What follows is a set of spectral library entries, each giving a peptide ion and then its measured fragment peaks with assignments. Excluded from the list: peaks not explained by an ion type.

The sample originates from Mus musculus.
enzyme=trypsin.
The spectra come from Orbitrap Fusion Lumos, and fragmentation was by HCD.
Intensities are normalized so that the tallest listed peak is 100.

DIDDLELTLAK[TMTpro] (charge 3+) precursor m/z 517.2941
157.13 ... 5 = internal-LA-CO
185.13 ... 2 = internal-LA
187.14 ... 11 = internal-LT-CO
197.13 ... 3 = internal-LT-H2O
201.12 ... 100 = a2+
215.14 ... 9 = internal-LT
225.12 ... 3 = internal-LE-H2O
229.12 ... 16 = b2+
231.06 ... 4 = internal-DD
243.13 ... 9 = internal-LE
305.21 ... 7 = tag ion
316.15 ... 3 = a3+
326.13 ... 2 = b3-H2O+
344.15 ... 21 = b3+
356.22 ... 2 = internal-LEL
358.16 ... 9 = internal-DLE
441.16 ... 2 = b4-H2O+
451.32 ... 92 = y1+
459.17 ... 17 = b4+
473.19 ... 14 = internal-DDLE
522.36 ... 97 = y2+
544.26 ... 4 = a5+
572.25 ... 7 = b5+
635.44 ... 23 = y3+
683.29 ... 3 = b6-H2O+
701.30 ... 8 = b6+
736.49 ... 14 = y4+
814.39 ... 2 = b7+
849.58 ... 3 = y5+
P(correct): 99%